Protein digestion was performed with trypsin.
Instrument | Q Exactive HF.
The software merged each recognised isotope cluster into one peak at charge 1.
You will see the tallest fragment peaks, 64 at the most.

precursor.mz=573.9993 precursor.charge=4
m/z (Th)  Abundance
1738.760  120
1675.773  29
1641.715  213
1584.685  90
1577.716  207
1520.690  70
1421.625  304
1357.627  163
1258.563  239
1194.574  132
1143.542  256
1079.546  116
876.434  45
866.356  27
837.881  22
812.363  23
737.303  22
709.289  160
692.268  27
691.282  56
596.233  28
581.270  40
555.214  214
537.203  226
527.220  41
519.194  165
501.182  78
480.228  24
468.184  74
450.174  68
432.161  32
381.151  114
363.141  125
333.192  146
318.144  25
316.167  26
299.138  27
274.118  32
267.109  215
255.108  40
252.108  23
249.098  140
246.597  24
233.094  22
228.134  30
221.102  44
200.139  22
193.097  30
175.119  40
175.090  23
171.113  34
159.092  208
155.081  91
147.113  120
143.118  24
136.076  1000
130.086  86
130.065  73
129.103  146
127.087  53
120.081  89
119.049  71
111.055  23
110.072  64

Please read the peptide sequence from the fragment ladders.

The precursor m/z of 573.9993 at charge 4+ translates to a neutral mass of 2291.968 Da.

y-ion series, C-terminus onward, starting at 19.018 (water plus a proton):
y1 147.113: +128.095 = K
y2 333.192: +186.079 = W
y3 480.228: +147.036 = M(+15.99)
y4 581.270: +101.042 = T
y ion 1143.542: +562.272 = an unresolved gap
y ion 1258.563: +115.021 = D
y ion 1421.625: +163.062 = Y
y ion 1584.685: +163.060 = Y
y ion 1641.715: +57.030 = G
y ion 1738.760: +97.045 = P
From: last y ion; to: whole peptide (MH+); difference: 554.22 = an unresolved gap

b series, read from the N-terminus, starting from a proton (1.007):
b2 267.109: +266.102 = possibly E + H
b3 381.151: +114.042 = N
b4 468.184: +87.033 = S
b5 555.214: +87.030 = S
b7 709.289: +154.075 = possibly G + P

Sequence with mass gaps: (266.102 Da)NSSPGYYD(562.272 Da)TM(+15.99)WK.

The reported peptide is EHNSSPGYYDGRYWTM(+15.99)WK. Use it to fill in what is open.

266.102: EH, 266.102 by calculation
562.272: GRYW, 562.265 by calculation
Calculated mass 2291.969 Da; observed 2291.968 Da.

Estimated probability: 0.99
Interpreted peaks: 110.072 -> imm. H | 127.087 -> internal PG-CO | 129.103 -> y_1-H2O | 130.086 -> y_1-NH3 | 136.076 -> imm. Y | 147.113 -> y_1 | 155.081 -> internal PG | 159.092 -> imm. W | 249.098 -> b_2-H2O | 252.108 -> internal HN | 267.109 -> b_2 | 316.167 -> y_2-NH3 | 318.144 -> internal PGY | 333.192 -> y_2 | 363.141 -> b_3-H2O | 381.151 -> b_3 | 450.174 -> b_4-H2O | 468.184 -> b_4 | 480.228 -> y_3 | 527.220 -> a_5 | 537.203 -> b_5-H2O | 555.214 -> b_5 | 581.270 -> y_4 | 596.233 -> internal PGYYD | 691.282 -> b_7-H2O | 692.268 -> b_7-NH3 | 709.289 -> b_7 | 812.363 -> y_12-H2O++ | 1079.546 -> y_8-CH4SO | 1143.542 -> y_8 | 1194.574 -> y_9-CH4SO | 1258.563 -> y_9 | 1357.627 -> y_10-CH4SO | 1421.625 -> y_10 | 1520.690 -> y_11-CH4SO | 1577.716 -> y_12-CH4SO | 1584.685 -> y_11 | 1641.715 -> y_12 | 1738.760 -> y_13